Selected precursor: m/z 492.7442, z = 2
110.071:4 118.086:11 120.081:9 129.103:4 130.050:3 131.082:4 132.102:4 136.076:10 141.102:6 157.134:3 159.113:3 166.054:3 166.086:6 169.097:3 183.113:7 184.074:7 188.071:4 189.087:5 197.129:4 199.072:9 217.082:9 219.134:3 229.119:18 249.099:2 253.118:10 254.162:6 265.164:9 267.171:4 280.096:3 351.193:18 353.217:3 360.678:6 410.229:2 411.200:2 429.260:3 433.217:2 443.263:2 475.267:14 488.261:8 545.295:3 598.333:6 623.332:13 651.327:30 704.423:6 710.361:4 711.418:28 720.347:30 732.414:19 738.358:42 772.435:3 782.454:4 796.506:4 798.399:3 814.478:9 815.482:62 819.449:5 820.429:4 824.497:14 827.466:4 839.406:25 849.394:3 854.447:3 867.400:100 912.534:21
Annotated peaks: {"y1": 118.086, "Imm-F": 120.081, "Imm-Y": 136.076, "int SE-CO": 189.087, "int SE-H2O": 199.072, "int SE": 217.082, "y2-H2O": 229.119, "b2": 254.162, "b6-H2O++": 360.678, "b4": 488.261, "a5": 623.332, "b5": 651.327, "a6": 710.361, "b6-H2O": 720.347, "b6": 738.358, "a7": 839.406, "b7-H2O": 849.394, "b7": 867.400}
Top candidate: RPFSYSEV
Confidence: high
Modifications: none | Error: +2.6 ppm | Share of listed intensity explained: 50% | Backbone bonds with an ion: 5 of 7 | Organism: Homo sapiens | Neutral mass: 983.474 Da | Stretches of unproven order: R1-P2, F3-S4

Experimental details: The analysed material came from Homo sapiens. Recorded for this sample: material: primary tumor tissue (colon); clinical group: colorectal adenocarcinoma; extract: HLA class I peptides (W6/32 immunoprecipitation). No protease was added before measurement. Instrument = Orbitrap Ascend.